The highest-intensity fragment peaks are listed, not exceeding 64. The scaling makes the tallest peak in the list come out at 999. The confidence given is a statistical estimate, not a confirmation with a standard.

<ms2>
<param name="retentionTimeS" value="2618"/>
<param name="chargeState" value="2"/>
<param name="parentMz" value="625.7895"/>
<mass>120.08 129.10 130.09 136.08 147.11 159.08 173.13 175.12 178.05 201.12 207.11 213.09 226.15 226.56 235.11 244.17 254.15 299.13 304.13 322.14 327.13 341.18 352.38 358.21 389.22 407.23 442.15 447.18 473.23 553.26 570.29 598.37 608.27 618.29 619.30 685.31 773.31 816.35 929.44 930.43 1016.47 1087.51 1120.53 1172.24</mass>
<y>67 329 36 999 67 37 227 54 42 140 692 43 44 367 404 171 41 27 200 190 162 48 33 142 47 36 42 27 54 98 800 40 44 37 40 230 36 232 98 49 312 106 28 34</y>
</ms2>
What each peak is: y1 = 147.11 | y2 = 244.17 | y3 = 358.21 | y4 = 473.23 | y5 = 570.29 | y6 = 685.31 | y7 = 816.35 | y8 = 929.44 | y9 = 1016.47 | y10 = 1087.51 | b2 = 235.11 | b3 = 322.14 | y1-H2O = 129.10 | y1-NH3 = 130.09 | y2-H2O = 226.15 | y3-NH3 = 341.18 | y5-NH3 = 553.26 | b3-H2O = 304.13 | a2 = 207.11 | int AS = 159.08 | int SL-CO = 173.13 | int SL = 201.12 | int DP = 213.09 | int PDN = 327.13 | int DPDN = 442.15 | imm(Y) = 136.08
First choice: YASLMDPDNPK [99%]
Mods: none
Theoretical neutral mass: 1249.5649 Da
Precursor error: -0.4 ppm
Explained intensity: 85%
Bond coverage: 10 of 10
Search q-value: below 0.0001
Protein: L-lysine 2,3-aminomutase (Ferpe_0541, H9UAY6)
Protein's organism: Fervidobacterium pennivorans
Residues whose order the peaks leave open: none

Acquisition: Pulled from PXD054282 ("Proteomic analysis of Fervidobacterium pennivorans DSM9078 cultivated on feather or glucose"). Sample origin: Fervidobacterium pennivorans DSM 9078. Sample conditions: strain: DSM 9078; genome: CP003260. The protease used was trypsin. The instrument used was Orbitrap Exploris 480.